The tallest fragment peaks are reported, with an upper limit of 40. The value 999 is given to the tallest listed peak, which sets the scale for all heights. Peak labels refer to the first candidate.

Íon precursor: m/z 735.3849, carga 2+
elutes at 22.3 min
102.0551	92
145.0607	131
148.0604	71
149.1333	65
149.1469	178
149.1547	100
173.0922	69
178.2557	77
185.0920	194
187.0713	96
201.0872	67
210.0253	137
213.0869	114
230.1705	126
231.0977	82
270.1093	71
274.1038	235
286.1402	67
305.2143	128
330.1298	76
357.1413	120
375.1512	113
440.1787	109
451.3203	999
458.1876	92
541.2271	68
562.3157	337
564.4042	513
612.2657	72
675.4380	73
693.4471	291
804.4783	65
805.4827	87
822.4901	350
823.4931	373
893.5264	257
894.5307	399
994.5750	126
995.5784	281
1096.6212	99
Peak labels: 102.0551 = Imm-E, 145.0607 = b2, 173.0922 = internal TA, 187.0713 = internal GE, 201.0872 = internal AE, 213.0869 = internal ET-H2O, 231.0977 = internal ET, 274.1038 = b3, 305.2143 = cleaved tag, 330.1298 = internal AEE, 357.1413 = b4-H2O, 375.1512 = b4, 451.3203 = y1, 458.1876 = b5-H2O, 564.4042 = y2, 675.4380 = y3-H2O, 693.4471 = y3, 804.4783 = y4-H2O, 822.4901 = y4, 893.5264 = y5, 994.5750 = y6
Putative peptide: SGETTTAEEIK(+304.21) (firm)
PTMs: a TMTpro tag on K11; Error: -2.0 ppm; Matched intensity: 58%; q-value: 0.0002; Source protein: Medium-chain acyl-CoA ligase ACSF2, mitochondrial (Acsf2, Q8VCW8); Location: 560-570; Neutral mass: 1468.755 Da; Residues the ladder does not order: S1-G2

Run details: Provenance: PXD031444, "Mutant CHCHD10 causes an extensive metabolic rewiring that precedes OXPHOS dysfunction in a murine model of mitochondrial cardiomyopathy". Sample from Mus musculus. Sample details: material: heart. Proteins were proteolysed with trypsin. Precursors were fragmented using HCD; instrument: Orbitrap Fusion Lumos.